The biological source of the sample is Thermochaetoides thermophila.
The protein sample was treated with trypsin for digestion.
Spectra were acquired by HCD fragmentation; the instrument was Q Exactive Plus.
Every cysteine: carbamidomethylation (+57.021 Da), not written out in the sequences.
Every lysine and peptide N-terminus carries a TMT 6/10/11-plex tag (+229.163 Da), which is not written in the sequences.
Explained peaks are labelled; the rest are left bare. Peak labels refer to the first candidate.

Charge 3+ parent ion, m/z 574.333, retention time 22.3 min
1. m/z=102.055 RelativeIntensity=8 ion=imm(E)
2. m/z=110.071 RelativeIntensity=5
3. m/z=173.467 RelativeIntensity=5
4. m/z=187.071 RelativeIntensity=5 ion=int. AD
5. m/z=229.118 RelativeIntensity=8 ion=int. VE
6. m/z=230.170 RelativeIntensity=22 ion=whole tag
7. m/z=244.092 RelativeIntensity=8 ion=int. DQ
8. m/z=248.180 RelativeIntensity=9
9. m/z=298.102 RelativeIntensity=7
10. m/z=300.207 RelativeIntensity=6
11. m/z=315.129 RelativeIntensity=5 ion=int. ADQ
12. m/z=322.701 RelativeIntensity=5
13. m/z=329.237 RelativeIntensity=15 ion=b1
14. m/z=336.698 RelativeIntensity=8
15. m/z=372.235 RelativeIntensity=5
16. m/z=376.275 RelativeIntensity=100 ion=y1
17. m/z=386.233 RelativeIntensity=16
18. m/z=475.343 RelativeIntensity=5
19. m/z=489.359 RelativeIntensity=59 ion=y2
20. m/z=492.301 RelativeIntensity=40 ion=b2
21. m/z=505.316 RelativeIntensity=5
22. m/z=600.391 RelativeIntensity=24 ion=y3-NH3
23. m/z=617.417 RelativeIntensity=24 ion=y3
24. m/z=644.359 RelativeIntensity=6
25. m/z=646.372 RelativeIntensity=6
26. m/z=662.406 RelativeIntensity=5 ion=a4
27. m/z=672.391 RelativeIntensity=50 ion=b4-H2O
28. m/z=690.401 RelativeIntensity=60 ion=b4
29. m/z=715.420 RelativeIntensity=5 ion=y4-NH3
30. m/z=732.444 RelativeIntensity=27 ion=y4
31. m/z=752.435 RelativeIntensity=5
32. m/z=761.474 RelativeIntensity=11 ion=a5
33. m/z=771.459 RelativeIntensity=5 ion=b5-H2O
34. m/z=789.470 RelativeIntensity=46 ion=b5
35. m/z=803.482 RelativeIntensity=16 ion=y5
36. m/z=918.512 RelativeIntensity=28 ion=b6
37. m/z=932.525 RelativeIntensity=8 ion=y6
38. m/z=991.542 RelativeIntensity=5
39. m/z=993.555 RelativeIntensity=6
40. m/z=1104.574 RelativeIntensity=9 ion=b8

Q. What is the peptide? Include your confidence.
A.
1) VYPTVEADQLK | 0.99

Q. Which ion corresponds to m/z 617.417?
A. The peak at m/z 617.417 is the ion y3, which here means the last 3 residues (QLK), charge 1+.

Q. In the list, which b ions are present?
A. b1, b2, b4, b5, b6 and b8.